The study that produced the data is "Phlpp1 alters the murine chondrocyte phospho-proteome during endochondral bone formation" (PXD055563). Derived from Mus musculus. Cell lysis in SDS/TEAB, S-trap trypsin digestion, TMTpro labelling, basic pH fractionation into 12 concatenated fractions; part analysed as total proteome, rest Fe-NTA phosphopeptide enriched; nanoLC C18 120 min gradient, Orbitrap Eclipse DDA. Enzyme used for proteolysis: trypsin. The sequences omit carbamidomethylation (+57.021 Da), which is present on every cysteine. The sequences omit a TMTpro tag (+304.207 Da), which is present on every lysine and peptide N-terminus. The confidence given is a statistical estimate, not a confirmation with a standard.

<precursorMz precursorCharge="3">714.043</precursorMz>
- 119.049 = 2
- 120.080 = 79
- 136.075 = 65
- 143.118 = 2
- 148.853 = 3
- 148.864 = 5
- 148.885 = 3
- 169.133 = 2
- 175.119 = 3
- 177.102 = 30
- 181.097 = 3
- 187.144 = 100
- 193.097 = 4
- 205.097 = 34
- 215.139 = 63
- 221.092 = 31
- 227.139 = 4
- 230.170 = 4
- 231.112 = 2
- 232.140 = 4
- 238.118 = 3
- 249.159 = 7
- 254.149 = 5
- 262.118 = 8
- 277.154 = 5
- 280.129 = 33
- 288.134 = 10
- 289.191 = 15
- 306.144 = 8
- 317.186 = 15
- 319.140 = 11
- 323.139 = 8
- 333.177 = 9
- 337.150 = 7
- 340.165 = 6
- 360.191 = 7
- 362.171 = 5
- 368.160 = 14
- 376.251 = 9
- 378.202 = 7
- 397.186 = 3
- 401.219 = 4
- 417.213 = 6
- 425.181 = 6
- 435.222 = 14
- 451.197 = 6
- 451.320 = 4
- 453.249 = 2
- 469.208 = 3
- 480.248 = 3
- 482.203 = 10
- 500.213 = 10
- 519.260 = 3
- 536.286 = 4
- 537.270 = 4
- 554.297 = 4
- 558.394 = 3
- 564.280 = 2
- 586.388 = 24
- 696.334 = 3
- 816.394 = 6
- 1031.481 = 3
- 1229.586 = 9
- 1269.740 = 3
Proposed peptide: APLPPMPTSQGAAQGQER
Confidence: 90%
Other candidates: nothing close
Share of listed intensity explained: 7%
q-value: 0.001
From protein: Cordon-bleu protein-like 1 (Cobll1, Q3UMF0)
Protein positions: 339-356
Organism: Mus musculus
Observed mass: 2139.107 Da
Order taken from the database: P2-L3, P4-M6, P7-T8, S9-Q10, G11-E17
What each peak is: 175.119 -> y1 | 816.394 -> y8 | 1031.481 -> y10 | 1229.586 -> y12 | 376.251 -> b1 | 586.388 -> b3 | 558.394 -> a3